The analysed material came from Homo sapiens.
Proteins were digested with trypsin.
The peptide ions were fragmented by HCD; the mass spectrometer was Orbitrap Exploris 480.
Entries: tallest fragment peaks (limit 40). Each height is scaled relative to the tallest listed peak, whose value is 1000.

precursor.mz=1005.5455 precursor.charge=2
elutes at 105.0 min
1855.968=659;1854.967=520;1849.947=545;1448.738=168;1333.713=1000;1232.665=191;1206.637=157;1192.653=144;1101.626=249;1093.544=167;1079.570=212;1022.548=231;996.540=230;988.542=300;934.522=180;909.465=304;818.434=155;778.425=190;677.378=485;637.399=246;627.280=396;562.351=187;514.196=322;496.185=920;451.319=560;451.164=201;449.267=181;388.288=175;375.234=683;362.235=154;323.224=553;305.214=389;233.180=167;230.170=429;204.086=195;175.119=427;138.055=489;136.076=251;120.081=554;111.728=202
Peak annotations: y1 = 175.12, intact tag = 305.21, b1 = 362.24, y3 = 375.23, b2 = 449.27, b3 = 562.35, b4 = 677.38, b5 = 778.43, y7 = 818.43, b6 = 909.47, y9 = 988.54, parent-H2O²⁺ = 996.54, b7 = 1022.55, b8 = 1079.57, y10 = 1101.63, b9 = 1192.65, y11 = 1232.67, y12 = 1333.71, y13 = 1448.74
Best hit: [TMTpro]-GSLDTMLGLLQSDLSR
Probability correct: 99%
Competing matches: none
Modified residues: a TMTpro tag on the N-terminus
Elemental formula: C79[13C]7H149N21[15N]2O29S
Monoisotopic mass: 2009.0788 Da
Mass error: -1.2 ppm
Explained intensity: 43%
Bonds covered: 11 of 15
Protein match: Transforming growth factor beta-1-induced transcript 1 protein (TGFB1I1, O43294)
Protein positions: 202-217
Stretches of unproven order: L10-D13, L14-S15